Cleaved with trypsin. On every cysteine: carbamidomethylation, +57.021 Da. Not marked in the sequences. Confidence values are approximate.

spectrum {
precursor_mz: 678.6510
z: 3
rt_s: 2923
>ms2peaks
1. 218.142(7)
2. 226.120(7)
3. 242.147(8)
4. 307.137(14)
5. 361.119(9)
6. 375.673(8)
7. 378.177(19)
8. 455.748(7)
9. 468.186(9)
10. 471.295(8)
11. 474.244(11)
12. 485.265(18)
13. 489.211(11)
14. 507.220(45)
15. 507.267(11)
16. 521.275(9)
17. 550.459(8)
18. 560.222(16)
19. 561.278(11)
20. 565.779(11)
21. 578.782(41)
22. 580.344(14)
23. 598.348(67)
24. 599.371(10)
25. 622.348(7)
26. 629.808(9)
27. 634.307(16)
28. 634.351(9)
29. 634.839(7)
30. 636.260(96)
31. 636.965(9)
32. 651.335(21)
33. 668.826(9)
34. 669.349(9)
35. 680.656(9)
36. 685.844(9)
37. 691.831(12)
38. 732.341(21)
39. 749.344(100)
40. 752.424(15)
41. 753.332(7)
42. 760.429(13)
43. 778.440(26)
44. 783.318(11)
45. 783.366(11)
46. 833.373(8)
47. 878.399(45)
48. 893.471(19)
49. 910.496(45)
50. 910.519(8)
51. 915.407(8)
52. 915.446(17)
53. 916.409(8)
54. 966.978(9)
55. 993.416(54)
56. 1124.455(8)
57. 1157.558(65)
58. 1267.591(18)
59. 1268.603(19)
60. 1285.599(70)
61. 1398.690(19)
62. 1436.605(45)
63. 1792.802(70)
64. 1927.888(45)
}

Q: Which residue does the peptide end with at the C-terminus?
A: Residue: lysine (K).

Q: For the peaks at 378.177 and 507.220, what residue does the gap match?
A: Delta = 129.043; match: glutamate (E) (residue mass 129.043).

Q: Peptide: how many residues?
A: Length: 18 residues.

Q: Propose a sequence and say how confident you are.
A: AGIDKLPTNMDELEEACK (very strong)

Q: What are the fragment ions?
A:
307.137,y2
378.177,y3
507.220,y4
636.260,y5
749.344,y6
878.399,y7
993.416,y8
1124.455,y9
1436.605,y12
1792.802,y15
242.147,b3
485.265,b5
598.348,b6
910.496,b9
455.748,b9++
521.275,b10++
578.782,b11++
1285.599,b12
1398.690,b13
489.211,y4-H2O
580.344,b6-H2O
778.440,b8-H2O
893.471,b9-NH3
1267.591,b12-H2O
634.307,b12-H2O++
1268.603,b12-H2O 13C